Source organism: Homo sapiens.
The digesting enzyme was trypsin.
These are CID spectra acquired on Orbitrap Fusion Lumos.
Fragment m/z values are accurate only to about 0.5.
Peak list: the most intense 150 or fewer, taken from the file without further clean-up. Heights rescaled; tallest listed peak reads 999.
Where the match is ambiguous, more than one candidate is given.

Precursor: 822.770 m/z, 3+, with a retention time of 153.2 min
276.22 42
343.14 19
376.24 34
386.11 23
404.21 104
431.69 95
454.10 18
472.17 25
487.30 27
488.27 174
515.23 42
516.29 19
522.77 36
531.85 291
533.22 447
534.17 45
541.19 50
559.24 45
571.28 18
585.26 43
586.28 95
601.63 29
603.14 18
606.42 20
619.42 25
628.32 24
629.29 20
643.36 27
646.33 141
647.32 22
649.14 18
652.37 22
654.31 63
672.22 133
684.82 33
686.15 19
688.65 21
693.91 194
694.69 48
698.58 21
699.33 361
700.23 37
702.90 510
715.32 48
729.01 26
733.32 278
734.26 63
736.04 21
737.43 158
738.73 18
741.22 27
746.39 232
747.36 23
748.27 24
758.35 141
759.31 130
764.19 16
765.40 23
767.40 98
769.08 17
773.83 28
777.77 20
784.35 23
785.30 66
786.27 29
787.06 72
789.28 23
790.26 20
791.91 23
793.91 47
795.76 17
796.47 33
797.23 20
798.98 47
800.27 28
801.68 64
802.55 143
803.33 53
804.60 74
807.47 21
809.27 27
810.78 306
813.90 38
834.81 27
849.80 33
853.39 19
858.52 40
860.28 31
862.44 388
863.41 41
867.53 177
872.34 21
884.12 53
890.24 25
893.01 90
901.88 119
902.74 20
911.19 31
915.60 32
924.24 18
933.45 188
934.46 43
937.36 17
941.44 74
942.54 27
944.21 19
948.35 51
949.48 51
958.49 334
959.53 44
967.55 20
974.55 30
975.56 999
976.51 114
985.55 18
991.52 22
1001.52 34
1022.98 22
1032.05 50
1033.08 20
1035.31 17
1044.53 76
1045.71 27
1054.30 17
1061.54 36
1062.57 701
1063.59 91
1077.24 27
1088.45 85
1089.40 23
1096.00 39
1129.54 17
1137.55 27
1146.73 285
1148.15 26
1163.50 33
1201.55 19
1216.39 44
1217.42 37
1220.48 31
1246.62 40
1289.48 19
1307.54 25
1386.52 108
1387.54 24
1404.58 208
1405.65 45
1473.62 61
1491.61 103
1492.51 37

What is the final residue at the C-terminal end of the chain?
Arginine, R.

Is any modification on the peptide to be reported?
Yes. To report: a TMT 6/10/11-plex tag on the N-terminus.

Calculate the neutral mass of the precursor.
2465.288 Da, obtained as 3 × (m/z − 1.00728).

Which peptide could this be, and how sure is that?
(+229.16)-EGAVLYISPSGTELSSLEQTR (99%)

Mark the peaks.
y2 (276.22); y3 (404.21); y4 (533.22); y5 (646.33); y6 (733.32); y8 (933.45); y10 (1163.50); y11 (1220.48); y12 (1307.54); y12++ (654.31); y14 (1491.61); y14++ (746.39); b3 (487.30); b4 (586.28); b5 (699.33); b6 (862.44); b6++ (431.69); b7 (975.56); b7++ (488.27); b10 (1246.62); b13++ (767.40); b15++ (867.53); b20++ (1146.73); y4-H2O (515.23); y5-H2O (628.32); y6-H2O (715.32); y14-H2O++ (737.43); b13-H2O++ (758.35); b16-H2O++ (901.88); b17-H2O++ (958.49); y9++ or b8++ (531.85); b12-H2O++ or y13-H2O++ (693.91); y13++ or b12++ (702.90); b8 or y9 (1062.57); y13 or b12 (1404.58); y4-H2O M+1 (516.29); y4 M+1 (534.17); y5 M+1 (647.32); b5 M+1 (700.23); y6 M+1 (734.26); b6 M+1 (863.41); y8 M+1 (934.46); b7 M+1 (976.51); y14 M+1 (1492.51)

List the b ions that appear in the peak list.
b3, b4, b5, b6, b7, b10, b13, b15 and b20.

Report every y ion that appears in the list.
y2, y3, y4, y5, y6, y8, y10, y11, y12 and y14.

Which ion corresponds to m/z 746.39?
The peak at m/z 746.39 is assigned to y14++, which represents the last 14 residues (SPSGTELSSLEQTR), charge 2+.

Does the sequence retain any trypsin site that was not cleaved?
It has none.